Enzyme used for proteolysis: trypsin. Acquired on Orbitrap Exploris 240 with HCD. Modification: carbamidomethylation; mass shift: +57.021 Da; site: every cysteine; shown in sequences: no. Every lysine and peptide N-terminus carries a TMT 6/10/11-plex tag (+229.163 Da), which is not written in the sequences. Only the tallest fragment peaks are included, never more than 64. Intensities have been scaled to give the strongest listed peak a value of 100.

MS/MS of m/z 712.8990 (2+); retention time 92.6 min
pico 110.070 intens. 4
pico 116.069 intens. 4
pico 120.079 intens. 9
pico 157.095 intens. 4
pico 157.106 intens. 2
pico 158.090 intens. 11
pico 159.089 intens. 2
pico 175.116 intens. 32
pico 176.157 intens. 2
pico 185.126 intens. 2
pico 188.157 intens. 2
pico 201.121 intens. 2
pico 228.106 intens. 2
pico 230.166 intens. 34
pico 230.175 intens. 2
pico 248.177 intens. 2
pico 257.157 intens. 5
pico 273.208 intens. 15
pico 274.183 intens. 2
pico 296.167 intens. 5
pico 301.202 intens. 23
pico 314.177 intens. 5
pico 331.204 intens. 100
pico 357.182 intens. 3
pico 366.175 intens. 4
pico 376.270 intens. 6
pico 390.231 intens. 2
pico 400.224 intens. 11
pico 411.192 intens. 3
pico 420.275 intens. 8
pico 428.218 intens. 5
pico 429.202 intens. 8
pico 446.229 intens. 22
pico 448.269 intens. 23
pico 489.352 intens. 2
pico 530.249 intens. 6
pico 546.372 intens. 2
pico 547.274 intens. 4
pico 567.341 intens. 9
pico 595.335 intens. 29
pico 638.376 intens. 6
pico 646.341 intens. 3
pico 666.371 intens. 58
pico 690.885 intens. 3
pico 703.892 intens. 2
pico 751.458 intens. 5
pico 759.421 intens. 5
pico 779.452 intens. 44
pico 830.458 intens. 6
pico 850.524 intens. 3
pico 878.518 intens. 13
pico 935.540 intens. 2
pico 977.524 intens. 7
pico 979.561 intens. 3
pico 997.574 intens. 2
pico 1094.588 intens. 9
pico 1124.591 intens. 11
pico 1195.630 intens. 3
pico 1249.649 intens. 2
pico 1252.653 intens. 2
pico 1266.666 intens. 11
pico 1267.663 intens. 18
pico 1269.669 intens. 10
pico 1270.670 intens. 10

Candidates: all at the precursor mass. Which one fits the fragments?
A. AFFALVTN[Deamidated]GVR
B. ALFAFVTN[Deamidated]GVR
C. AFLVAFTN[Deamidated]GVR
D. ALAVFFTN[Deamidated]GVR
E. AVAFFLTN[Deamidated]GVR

Option A.

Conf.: 99%
Ion assignments: 120.079: Imm-F; 157.095: internal-GV; 157.106: y1-H2O; 158.090: y1-NH3; 175.116: y1; 185.126: internal-AL; 201.121: internal-VT; 230.166: tag ion; 257.157: y2-NH3; 273.208: a1; 274.183: y2; 301.202: b1; 314.177: y3-NH3; 331.204: y3; 366.175: internal-FFA; 420.275: a2; 428.218: y4-H2O; 429.202: y4-NH3; 446.229: y4; 448.269: b2; 530.249: y5-NH3; 547.274: y5; 567.341: a3; 595.335: b3; 638.376: a4; 646.341: y6; 666.371: b4; 703.892: parent-H2O²⁺; 751.458: a5; 759.421: y7; 779.452: b5; 830.458: y8; 850.524: a6; 878.518: b6; 977.524: y9; 979.561: b7; 1094.588: b8; 1124.591: y10